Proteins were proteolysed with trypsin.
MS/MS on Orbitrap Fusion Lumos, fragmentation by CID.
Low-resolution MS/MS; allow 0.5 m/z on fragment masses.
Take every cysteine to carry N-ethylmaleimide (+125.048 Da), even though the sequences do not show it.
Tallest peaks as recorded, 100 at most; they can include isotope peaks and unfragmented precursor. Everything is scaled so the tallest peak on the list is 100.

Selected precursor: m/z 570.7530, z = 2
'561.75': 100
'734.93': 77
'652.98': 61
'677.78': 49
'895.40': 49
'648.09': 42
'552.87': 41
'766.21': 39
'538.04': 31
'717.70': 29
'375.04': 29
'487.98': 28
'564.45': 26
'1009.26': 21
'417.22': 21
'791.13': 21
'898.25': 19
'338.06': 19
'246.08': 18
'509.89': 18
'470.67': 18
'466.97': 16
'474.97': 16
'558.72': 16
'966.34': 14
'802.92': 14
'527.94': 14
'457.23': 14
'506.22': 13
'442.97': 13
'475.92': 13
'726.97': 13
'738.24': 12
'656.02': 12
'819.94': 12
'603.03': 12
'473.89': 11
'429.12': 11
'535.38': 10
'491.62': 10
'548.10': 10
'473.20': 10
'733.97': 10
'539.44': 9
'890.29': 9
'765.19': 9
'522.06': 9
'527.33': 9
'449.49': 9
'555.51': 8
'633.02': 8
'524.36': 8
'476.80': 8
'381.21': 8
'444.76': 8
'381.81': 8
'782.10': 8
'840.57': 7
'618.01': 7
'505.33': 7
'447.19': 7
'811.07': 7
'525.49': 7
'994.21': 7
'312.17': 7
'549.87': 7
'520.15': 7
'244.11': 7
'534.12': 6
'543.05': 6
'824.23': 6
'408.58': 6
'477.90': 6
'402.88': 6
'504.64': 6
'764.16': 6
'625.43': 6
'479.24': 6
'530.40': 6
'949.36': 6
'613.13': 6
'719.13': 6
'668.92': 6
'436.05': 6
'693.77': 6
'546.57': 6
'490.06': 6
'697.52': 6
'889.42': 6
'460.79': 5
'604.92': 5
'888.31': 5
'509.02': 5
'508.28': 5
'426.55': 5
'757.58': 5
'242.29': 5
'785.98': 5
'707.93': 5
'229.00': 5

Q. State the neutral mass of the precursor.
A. In daltons, 1139.491, from (m/z − 1.00728) × 2.

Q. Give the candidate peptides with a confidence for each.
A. MNELDAEYR
Certainty: confident

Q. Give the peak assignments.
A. y2 338.06, y3 466.97, y4 538.04, y5 652.98, y6 766.21, y7 895.40, y8 1009.26, b2 246.08, b3 375.04, b4 487.98, b5 603.03, b8 966.34, y4-H2O 520.15, b2-NH3 229.00, prec-H2O 2+ 561.75

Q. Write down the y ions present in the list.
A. y2, y3, y4, y5, y6, y7 and y8.